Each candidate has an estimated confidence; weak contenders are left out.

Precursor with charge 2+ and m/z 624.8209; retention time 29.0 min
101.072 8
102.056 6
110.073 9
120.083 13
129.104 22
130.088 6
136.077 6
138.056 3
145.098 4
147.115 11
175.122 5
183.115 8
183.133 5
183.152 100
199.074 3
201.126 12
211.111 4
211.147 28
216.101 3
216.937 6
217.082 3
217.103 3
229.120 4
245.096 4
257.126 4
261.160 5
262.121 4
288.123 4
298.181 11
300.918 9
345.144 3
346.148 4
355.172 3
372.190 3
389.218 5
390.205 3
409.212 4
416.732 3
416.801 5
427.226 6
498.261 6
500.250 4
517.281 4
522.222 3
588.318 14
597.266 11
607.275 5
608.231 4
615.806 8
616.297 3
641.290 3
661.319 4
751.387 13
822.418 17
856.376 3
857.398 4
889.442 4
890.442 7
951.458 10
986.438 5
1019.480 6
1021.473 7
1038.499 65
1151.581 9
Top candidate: PISEAYAQQNK
Confidence in the match: near certain
Not ruled out: none found
Formula: C54H85N15O19
Monoisotopic mass: 1247.6146 Da
Precursor error: +10.1 ppm
Explained intensity: 72%
Backbone bonds with an ion: 10 of 10
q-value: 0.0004
Order taken from the database: none
Peak annotations:
  147.115 y1
  261.160 y2
  389.218 y3
  517.281 y4
  588.318 y5
  751.387 y6
  822.418 y7
  951.458 y8
  1038.499 y9
  1151.581 y10
  211.147 b2
  298.181 b3
  427.226 b4
  498.261 b5
  661.319 b6
  129.104 y1-H2O
  130.088 y1-NH3
  372.190 y3-NH3
  500.250 y4-NH3
  1021.473 y9-NH3
  409.212 b4-H2O
  183.152 a2
  615.806 precursor-H2O++
  616.297 precursor-NH3++
  183.115 int(IS-H2O)
  201.126 int(IS)
  257.126 int(QQ)
  288.123 int(SEA)
  101.072 immonium Q
  102.056 immonium E
  136.077 immonium Y

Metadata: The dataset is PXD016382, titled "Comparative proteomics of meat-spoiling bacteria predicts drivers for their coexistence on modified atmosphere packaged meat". Recorded for this sample: material: bacterial cells; medium: meat simulation medium; time: exponential growth phase. enzyme=trypsin. Acquired on Q Exactive HF-X with HCD.